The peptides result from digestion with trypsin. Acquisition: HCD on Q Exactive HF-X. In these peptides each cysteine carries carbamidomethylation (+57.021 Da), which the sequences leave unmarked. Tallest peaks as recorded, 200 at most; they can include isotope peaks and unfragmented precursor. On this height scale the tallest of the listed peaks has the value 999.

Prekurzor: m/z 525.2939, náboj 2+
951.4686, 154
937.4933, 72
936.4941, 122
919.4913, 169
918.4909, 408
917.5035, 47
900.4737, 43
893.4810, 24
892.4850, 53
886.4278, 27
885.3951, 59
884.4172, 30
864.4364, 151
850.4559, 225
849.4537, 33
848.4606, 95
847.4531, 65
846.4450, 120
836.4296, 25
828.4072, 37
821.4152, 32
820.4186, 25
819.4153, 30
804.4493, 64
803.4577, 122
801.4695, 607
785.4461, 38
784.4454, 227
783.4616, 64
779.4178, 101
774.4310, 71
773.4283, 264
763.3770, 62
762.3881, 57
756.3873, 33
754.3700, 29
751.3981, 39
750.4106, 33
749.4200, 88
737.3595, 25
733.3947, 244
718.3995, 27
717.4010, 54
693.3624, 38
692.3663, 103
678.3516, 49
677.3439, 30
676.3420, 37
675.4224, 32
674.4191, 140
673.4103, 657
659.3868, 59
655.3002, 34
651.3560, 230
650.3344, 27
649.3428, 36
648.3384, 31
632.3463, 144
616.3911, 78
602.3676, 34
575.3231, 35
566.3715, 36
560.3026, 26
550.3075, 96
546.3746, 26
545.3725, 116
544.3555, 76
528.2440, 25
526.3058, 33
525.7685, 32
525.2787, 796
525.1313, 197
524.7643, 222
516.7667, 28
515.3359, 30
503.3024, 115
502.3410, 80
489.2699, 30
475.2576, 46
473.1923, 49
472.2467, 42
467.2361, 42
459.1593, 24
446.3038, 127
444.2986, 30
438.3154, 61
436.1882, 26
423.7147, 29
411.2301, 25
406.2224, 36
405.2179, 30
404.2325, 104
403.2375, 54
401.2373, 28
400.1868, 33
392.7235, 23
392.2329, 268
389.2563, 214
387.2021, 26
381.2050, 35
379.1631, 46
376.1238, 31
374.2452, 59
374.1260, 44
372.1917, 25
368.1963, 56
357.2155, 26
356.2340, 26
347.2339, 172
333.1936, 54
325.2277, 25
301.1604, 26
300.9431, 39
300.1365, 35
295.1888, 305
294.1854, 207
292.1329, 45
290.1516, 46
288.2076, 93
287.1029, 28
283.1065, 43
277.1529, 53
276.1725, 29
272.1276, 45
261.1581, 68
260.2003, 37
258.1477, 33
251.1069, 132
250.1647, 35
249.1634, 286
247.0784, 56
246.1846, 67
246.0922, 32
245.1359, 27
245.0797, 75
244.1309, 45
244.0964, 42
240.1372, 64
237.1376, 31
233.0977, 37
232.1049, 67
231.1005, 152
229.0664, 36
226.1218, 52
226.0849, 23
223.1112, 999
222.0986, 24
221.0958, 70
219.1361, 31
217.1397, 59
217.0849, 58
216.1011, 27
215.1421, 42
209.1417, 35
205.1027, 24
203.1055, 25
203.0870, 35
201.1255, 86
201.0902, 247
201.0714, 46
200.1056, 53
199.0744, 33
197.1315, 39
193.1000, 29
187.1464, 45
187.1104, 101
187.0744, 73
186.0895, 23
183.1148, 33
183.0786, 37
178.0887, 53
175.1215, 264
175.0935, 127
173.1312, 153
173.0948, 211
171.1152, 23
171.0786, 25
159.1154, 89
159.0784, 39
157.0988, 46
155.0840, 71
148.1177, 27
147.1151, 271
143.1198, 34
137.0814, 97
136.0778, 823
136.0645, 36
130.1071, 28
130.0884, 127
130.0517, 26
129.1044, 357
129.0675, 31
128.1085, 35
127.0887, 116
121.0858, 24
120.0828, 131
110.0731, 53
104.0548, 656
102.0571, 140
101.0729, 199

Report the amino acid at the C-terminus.
K, lysine.

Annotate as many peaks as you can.
147.1151 y1 +K | 246.1846 y2 +V | 374.2452 y3 +Q | 544.3555 y5 +GI | 659.3868 y6 +D | 773.4283 y7 +N | 936.4941 y8 +Y | 676.3420 b6 | 129.1044 y1-18 | 130.0884 y1-17 | 356.2340 y3-18 | 357.2155 y3-17 | 918.4909 y8-18 | 249.1634 a2 | 101.0729 immonium Q | 136.0778 immonium Y | 130.1071 y1-18 13C | 137.0814 immonium Y 13C | 148.1177 y1 13C | 250.1647 a2 13C | 677.3439 b6 13C | 774.4310 y7 13C | 919.4913 y8-18 13C | 937.4933 y8 13C

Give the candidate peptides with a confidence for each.
IYNDGIQVK (prob. 99%)
Further peaks fit a co-eluting peptide: SYQGNITIR (2+, m/z 526.29): 175.1215 y1 | 251.1069 b2 | 288.2076 y2 | 389.2563 y3 | 436.1882 b4 | 502.3410 y4 | 616.3911 y5 | 673.4103 y6 | 801.4695 y7